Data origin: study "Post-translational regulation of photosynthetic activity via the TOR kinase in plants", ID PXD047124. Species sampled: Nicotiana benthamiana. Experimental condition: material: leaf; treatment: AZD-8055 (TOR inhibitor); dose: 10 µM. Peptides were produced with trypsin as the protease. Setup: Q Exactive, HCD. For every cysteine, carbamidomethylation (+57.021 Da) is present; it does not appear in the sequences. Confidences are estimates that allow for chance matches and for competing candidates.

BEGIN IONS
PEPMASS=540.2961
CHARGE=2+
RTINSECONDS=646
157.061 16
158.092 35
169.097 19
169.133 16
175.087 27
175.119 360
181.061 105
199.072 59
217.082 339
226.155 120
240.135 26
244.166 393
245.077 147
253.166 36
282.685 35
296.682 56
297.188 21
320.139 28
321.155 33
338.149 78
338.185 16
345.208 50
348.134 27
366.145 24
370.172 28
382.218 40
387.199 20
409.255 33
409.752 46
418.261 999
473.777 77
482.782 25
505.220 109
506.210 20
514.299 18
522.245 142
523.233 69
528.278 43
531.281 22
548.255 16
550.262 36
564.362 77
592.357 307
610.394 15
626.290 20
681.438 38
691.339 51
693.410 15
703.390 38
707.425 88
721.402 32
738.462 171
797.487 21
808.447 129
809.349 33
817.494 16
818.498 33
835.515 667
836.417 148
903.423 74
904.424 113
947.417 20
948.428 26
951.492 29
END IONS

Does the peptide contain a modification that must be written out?
No modification to report.

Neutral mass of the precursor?
1078.578 Da, obtained as 2 × (m/z − 1.00728).

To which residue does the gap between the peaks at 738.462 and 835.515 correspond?
Delta = 97.053; match: proline (P) (residue mass 97.053).

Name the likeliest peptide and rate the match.
DEPGARPIPK [99%]

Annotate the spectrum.
418.26 y8 2+ | 835.52 y8 | 244.17 y2 | 217.08 a2 | 592.36 internal PGARPI | 738.46 y7 | 245.08 b2 | 226.16 y2-H2O | 473.78 y9-H2O 2+ | 409.75 y8-NH3 2+ | 382.22 internal PGAR | 681.44 y6 | 482.78 y9 2+ | 626.29 b6

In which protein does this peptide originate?
Uncharacterized protein At2g34160-like (LOC104222383, A0A1U7VVT8, Nicotiana sylvestris), residues 87 to 96 (not unique: other genes encoding it, 3).